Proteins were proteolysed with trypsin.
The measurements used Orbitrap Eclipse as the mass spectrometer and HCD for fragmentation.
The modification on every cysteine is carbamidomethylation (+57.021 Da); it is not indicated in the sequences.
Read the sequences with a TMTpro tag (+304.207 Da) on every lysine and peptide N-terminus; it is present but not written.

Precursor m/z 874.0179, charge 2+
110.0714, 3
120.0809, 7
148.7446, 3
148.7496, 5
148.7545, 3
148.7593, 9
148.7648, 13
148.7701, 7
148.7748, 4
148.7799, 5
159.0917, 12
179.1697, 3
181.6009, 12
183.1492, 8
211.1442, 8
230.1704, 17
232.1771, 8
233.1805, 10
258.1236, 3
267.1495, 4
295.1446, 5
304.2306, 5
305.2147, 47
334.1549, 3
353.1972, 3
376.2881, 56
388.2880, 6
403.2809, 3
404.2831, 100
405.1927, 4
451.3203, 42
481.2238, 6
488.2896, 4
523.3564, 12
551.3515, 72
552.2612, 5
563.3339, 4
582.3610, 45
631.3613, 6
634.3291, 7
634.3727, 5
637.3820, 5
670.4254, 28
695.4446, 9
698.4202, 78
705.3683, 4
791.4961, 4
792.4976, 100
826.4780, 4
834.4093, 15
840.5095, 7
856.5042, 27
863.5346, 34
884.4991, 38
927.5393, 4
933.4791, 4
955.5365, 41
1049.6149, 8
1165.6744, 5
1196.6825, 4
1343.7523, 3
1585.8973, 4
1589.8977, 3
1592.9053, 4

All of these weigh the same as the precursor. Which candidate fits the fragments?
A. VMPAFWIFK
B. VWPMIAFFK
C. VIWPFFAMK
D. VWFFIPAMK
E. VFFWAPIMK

E

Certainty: 0.99
Marked peaks: {"451.3203": "y1", "582.3610": "y2", "695.4446": "y3", "792.4976": "y4", "863.5346": "y5", "1049.6149": "y6", "1196.6825": "y7", "1343.7523": "y8", "404.2831": "b1", "551.3515": "b2", "698.4202": "b3", "884.4991": "b4", "955.5365": "b5", "1165.6744": "b7", "376.2881": "a1", "523.3564": "a2", "670.4254": "a3", "856.5042": "a4", "927.5393": "a5", "183.1492": "int. PI-CO", "211.1442": "int. PI", "258.1236": "int. WA", "267.1495": "int. FF-CO", "295.1446": "int. FF", "334.1549": "int. FW", "405.1927": "int. FWA", "481.2238": "int. FFW", "552.2612": "int. FFWA", "120.0809": "Imm-F", "159.0917": "Imm-W", "305.2147": "intact tag"}